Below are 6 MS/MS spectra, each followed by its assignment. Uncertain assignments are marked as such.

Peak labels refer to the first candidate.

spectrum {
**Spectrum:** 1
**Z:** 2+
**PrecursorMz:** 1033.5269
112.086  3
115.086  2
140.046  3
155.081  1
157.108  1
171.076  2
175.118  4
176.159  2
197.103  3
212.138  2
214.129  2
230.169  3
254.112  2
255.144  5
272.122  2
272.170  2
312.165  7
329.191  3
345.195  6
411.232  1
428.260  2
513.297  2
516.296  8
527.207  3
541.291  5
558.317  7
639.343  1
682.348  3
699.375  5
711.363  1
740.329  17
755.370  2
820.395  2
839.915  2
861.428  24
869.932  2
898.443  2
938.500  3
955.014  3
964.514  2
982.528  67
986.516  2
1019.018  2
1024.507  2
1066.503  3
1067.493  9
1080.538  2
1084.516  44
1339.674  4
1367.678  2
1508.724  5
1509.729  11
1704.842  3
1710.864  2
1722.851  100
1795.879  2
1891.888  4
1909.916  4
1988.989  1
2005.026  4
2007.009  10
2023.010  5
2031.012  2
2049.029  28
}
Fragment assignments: 112.086 = immonium R-NH3 | 155.081 = int(GP) | 157.108 = y1-H2O | 171.076 = int(P[+15.9949]G) | 175.118 = y1 | 214.129 = int(GR) | 230.169 = intact tag | 254.112 = int(P[+15.9949]GT-H2O) | 255.144 = y2-NH3 | 272.122 = int(P[+15.9949]GT) | 272.170 = y2 | 312.165 = y3-NH3 | 329.191 = y3 | 345.195 = b1 | 411.232 = y4-NH3 | 428.260 = y4 | 527.207 = int(P[+15.9949]GPSGD) | 541.291 = b3-NH3 | 558.317 = b3 | 682.348 = y7-NH3 | 699.375 = y7 | 711.363 = b5-NH3 | 861.428 = y18++ | 964.514 = y10-H2O | 982.528 = y10 | 1066.503 = b9-H2O | 1067.493 = b9-NH3 | 1084.516 = b9 | 1339.674 = a12 | 1367.678 = b12 | 1508.724 = y16
Top hit: [+229.1629]-DGRP[+15.9949]GPSGDP[+15.9949]GLP[+15.9949]GTVGPR
Estimated probability: 0.40
Runners-up: other (confidence 0.60)

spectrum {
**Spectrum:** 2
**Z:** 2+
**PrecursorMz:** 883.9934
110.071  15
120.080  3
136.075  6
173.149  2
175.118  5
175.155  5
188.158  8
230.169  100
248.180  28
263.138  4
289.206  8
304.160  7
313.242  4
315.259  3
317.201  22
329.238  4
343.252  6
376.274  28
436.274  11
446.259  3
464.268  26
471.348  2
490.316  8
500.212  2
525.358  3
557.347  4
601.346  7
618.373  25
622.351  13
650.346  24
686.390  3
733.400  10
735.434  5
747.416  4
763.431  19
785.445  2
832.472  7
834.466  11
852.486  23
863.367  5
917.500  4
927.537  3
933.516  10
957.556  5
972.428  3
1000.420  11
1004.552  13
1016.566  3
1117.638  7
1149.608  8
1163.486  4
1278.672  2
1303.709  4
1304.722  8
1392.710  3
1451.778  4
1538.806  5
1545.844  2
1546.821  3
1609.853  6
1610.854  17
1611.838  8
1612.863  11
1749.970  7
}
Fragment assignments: 120.080 = immonium F | 230.169 = intact tag | 289.206 = a1 | 317.201 = b1 | 376.274 = y1 | 436.274 = a2 | 446.259 = b2-H2O | 464.268 = b2 | 490.316 = y2 | 601.346 = y3-NH3 | 618.373 = y3 | 622.351 = a3 | 650.346 = b3 | 733.400 = y4 | 735.434 = a4 | 763.431 = b4 | 832.472 = y5 | 834.466 = b5 | 917.500 = b6-H2O | 933.516 = y6 | 1004.552 = y7 | 1016.566 = b7-H2O | 1117.638 = y8 | 1149.608 = b8 | 1303.709 = y9
Top hit: [+229.1629]-SFWLATVDQNK[+229.1629]
Estimated probability: 0.99
Error: -2.6 ppm; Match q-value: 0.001; Residues the ladder does not order: none

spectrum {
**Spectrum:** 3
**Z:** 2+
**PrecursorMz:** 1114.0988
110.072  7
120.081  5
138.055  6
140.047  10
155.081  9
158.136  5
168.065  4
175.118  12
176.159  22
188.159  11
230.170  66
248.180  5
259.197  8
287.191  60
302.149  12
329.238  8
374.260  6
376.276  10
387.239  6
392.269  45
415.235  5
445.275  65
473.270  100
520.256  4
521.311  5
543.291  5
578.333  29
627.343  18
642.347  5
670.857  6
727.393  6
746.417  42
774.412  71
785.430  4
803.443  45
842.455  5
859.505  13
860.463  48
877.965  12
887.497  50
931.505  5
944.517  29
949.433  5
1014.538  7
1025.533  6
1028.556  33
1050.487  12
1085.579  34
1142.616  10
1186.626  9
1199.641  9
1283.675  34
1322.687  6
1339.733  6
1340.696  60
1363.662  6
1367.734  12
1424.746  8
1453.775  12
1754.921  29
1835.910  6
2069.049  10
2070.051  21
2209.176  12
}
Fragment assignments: none
Top hit: unassigned

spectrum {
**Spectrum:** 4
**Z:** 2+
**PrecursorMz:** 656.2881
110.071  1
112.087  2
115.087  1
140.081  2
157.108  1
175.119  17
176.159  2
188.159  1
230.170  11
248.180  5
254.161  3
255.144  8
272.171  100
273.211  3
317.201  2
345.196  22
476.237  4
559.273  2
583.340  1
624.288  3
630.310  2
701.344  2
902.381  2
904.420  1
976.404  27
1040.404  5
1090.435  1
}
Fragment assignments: 112.087 = immonium R-NH3 | 157.108 = y1-H2O | 175.119 = y1 | 230.170 = intact tag | 254.161 = y2-H2O | 255.144 = y2-NH3 | 272.171 = y2 | 317.201 = a1 | 345.196 = b1 | 476.237 = b2 | 559.273 = b3-CH4SO | 624.288 = p-CH4SO++ | 630.310 = b4-CH4SO | 701.344 = b5-CH4SO | 976.404 = b7-CH4SO | 1040.404 = b7
Top hit: [+229.1629]-N[+0.9840]MM[+15.9949]AAC[+57.0215]DPR
Estimated probability: 0.95
Error: -0.3 ppm; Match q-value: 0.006; Residues the ladder does not order: M3-D7

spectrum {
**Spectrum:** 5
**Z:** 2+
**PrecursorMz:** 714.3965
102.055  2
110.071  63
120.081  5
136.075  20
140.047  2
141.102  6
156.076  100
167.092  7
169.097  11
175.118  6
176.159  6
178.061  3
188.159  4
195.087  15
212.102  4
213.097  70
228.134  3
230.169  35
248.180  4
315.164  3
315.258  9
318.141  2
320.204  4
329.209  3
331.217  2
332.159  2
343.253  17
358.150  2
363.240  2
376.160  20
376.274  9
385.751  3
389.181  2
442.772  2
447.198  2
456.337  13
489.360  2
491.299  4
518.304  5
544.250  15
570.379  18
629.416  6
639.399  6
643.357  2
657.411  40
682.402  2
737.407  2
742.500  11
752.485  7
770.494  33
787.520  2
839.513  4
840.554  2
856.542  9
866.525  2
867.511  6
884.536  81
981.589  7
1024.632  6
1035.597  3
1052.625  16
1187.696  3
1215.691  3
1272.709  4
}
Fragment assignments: 110.071 = immonium H | 136.075 = immonium Y | 141.102 = int(PA-CO) | 156.076 = y1 | 169.097 = int(PA) | 195.087 = y2-H2O | 212.102 = int(NP) | 213.097 = y2 | 228.134 = int(LN) | 230.169 = intact tag | 315.164 = int(LNS) | 315.258 = a1 | 332.159 = int(PAY) | 343.253 = b1 | 358.150 = y3-H2O | 376.160 = y3 | 389.181 = int(PAYG) | 447.198 = y4 | 456.337 = b2 | 544.250 = y5 | 570.379 = b3 | 629.416 = a4 | 639.399 = b4-H2O | 657.411 = b4 | 742.500 = a5 | 752.485 = b5-H2O | 770.494 = b5 | 856.542 = a6 | 866.525 = b6-H2O | 867.511 = b6-NH3 | 884.536 = b6 | 981.589 = b7 | 1024.632 = a8 | 1035.597 = b8-NH3 | 1052.625 = b8 | 1187.696 = a9 | 1215.691 = b9 | 1272.709 = b10
Top hit: [+229.1629]-LLNSLNPAYGH
Estimated probability: 0.99
Error: +0.9 ppm; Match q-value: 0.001; Species: Nematostella vectensis; Residues the ladder does not order: none

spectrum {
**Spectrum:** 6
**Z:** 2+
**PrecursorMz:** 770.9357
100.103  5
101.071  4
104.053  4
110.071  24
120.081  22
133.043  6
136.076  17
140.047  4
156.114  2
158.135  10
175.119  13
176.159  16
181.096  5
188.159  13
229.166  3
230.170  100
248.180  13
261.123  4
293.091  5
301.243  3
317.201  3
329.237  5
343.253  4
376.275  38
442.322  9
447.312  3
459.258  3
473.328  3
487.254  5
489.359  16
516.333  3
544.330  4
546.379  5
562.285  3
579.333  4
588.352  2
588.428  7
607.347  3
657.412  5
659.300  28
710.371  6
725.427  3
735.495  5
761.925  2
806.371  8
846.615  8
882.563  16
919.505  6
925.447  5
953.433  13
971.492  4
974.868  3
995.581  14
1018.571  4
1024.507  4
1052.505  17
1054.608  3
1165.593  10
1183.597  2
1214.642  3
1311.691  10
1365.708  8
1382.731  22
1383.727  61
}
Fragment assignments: 120.081 = immonium F | 133.043 = immonium C(cam) | 230.170 = intact tag | 376.275 = y1 | 459.258 = a2 | 487.254 = b2 | 489.359 = y2 | 588.428 = y3 | 659.300 = b4 | 735.495 = y4 | 761.925 = p-H2O++ | 806.371 = b5 | 882.563 = y5 | 925.447 = a6 | 953.433 = b6 | 1024.507 = a7 | 1052.505 = b7 | 1054.608 = y7 | 1165.593 = b8 | 1214.642 = y8
Top hit: [+229.1629]-PC[+57.0215]GDFFVLK[+229.1629]
Estimated probability: 0.99
Error: +2.8 ppm; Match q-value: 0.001; Species: Nematostella vectensis; Residues the ladder does not order: G3-D4

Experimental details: The sample material stems from Nematostella vectensis. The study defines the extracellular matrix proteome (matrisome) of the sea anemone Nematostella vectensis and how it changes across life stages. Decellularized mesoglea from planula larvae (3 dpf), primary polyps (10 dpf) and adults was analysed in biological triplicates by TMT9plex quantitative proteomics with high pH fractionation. Digestion enzyme: trypsin. Tandem mass spectra were obtained on Q Exactive.